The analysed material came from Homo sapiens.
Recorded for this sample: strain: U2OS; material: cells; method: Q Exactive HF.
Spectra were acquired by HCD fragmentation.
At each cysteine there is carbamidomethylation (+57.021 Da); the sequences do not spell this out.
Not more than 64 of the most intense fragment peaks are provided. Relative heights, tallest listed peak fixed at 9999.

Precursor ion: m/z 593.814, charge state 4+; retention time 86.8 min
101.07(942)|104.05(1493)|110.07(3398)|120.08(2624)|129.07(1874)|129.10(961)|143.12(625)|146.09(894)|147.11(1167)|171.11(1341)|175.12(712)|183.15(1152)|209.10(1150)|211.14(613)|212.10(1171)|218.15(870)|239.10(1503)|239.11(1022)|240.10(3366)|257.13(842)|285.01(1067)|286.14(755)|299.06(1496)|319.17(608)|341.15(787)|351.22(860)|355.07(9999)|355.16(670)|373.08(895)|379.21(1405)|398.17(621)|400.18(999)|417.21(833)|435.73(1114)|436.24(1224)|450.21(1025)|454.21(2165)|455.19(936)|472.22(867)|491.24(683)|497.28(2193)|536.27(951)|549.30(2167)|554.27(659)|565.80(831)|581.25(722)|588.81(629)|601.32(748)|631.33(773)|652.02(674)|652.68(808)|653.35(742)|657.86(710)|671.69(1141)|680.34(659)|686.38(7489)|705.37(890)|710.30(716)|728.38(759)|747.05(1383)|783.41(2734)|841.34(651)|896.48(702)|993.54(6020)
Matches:
1. (-17.03)-QSFKLGDNKGIAHPISFPSFAK (prob. 0.90)
Formula: C111H166N28O30 | Calculated monoisotopic mass: 2371.2325 Da | Explained intensity: 40% | Backbone bonds with an ion: 10 of 21 | Taxon: Homo sapiens | Measured neutral mass: 2371.227 Da
Peak assignments: imm Q 101.07; imm H 110.07; imm F 120.08; y1-H2O+ 129.10; y1+ 147.11; y2+ 218.15; internal LGD 286.14; internal GIAH 379.21; internal LGDN 400.18; y9++ 497.28; y5+ 549.30; y10++ 565.80; y11++ 601.32; y12++ 657.86; y13++ 686.38; y7+ 783.41; y8+ 896.48; y9+ 993.54